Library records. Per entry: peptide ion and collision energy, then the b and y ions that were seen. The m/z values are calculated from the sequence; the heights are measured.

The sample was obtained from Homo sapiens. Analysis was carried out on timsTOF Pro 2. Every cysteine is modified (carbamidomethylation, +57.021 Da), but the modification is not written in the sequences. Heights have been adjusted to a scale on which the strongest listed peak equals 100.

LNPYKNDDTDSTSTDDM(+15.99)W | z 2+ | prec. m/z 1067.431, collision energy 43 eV
352.133	99	y_2
467.159	100	y_3
582.186	59	y_4
683.234	94	y_5
730.388	53	b_6
770.266	57	y_6
871.314	76	y_7
1263.549	74	b_11

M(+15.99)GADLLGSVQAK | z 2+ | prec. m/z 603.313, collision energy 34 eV
276.101	40	b_3
391.128	45	b_4
532.309	34	y_5
589.330	50	y_6
702.414	100	y_7
815.499	48	y_8
860.418	45	b_9
930.525	32	y_9
1058.584	30	y_11

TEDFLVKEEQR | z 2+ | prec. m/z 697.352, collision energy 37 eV
561.263	49	y_4
689.358	93	y_5
788.426	75	y_6
901.510	80	y_7
962.483	100	b_8
1048.579	63	y_8
1163.605	99	y_9

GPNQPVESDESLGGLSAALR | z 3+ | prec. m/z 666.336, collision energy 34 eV
359.240	18	y_3
397.183	46	b_4
430.277	21	y_4
472.780	23	y_10++
494.236	17	b_5
517.309	42	y_5
593.304	18	b_6
630.393	17	y_6
687.415	80	y_7
722.347	11	b_7
744.436	100	y_8
752.386	24	y_15++
809.379	20	b_8
857.520	19	y_9
924.406	17	b_9
944.552	20	y_10
1053.448	11	b_10
1140.480	22	b_11
1367.607	18	b_14

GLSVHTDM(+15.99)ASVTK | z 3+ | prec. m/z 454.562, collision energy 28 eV
503.237	100	y_9++
505.298	70	y_5
508.229	13	b_10++
552.771	84	y_10++
596.287	87	y_11++
608.287	61	b_12++
652.333	74	y_6
767.360	58	y_7
868.408	90	y_8

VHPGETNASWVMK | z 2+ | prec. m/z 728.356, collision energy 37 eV
237.135	64	b_2
650.333	31	y_5
721.370	45	y_6
735.342	16	b_7
835.413	100	y_7
893.411	31	b_9
1079.490	54	b_10
1122.525	30	y_10
1219.578	23	y_11

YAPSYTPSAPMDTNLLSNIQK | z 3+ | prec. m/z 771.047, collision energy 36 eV
419.193	52	b_4
502.298	35	y_4
589.330	50	y_5
683.304	52	b_6
687.358	100	y_12++
702.414	39	y_6
766.393	92	y_14++
814.919	91	y_15++
815.499	27	y_7
929.541	27	y_8
1035.478	39	b_10

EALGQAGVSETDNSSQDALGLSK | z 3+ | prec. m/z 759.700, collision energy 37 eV
404.250	100	y_4
517.334	33	y_5
570.288	44	b_6
831.457	78	y_8
918.489	89	y_9
942.453	75	b_10
1005.521	60	y_10
1074.524	78	y_22++
1158.527	100	b_12

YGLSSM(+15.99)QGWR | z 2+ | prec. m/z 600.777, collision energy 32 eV
334.176	70	b_3
418.220	100	y_3
546.278	63	y_4
693.314	48	y_5
780.346	29	y_6
867.378	59	y_7
980.462	19	y_8
1037.483	16	y_9